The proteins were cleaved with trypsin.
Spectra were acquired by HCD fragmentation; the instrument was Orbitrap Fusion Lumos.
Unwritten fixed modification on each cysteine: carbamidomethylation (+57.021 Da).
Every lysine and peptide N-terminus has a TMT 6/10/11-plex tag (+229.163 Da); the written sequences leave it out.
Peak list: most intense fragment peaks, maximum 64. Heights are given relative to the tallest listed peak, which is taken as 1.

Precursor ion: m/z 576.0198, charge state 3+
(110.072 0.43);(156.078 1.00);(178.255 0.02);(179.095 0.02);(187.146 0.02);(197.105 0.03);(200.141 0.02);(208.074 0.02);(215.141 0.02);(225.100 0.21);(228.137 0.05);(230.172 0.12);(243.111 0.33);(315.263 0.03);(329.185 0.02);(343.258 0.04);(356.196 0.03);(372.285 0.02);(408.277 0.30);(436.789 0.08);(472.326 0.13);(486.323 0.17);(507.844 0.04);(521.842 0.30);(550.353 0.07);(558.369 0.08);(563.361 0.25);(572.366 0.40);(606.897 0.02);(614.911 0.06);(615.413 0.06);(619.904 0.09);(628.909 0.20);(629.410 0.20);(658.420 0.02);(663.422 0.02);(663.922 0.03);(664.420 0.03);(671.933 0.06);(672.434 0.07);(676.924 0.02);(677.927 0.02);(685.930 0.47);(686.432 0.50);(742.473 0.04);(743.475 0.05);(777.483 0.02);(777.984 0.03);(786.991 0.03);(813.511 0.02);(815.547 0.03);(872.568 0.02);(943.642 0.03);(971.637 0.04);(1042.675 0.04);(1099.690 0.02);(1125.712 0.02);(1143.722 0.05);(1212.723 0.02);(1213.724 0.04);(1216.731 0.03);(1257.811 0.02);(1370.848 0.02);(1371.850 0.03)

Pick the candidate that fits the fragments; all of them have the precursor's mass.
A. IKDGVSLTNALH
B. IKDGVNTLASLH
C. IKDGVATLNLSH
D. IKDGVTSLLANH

C
Counting the matched b and y ions gives 8 for A, 11 for B, 18 for C and 8 for D.

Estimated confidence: firm
Matched peaks: y1 156.08, y2 243.11, y3 356.20, b1 343.26, b3 815.55, b3++ 408.28, b4 872.57, b4++ 436.79, b5 971.64, b5++ 486.32, b6 1042.68, b6++ 521.84, b7 1143.72, b7++ 572.37, b8++ 628.91, b9 1370.85, b9++ 685.93, b10++ 742.47, y2-H2O 225.10, b7-H2O 1125.71, b7-H2O++ 563.36, b8-H2O++ 619.90, b9-H2O++ 676.92, b11-NH3++ 777.48, a1 315.26, a5 943.64, TL-CO internal 187.15, LN-CO internal 200.14, TL internal 215.14, LN internal 228.14, TLN internal 329.19, imm H 110.07, intact tag 230.17, b8++ iso1 629.41, b9++ iso1 686.43, b11-NH3++ iso1 777.98, b9 iso1 1371.85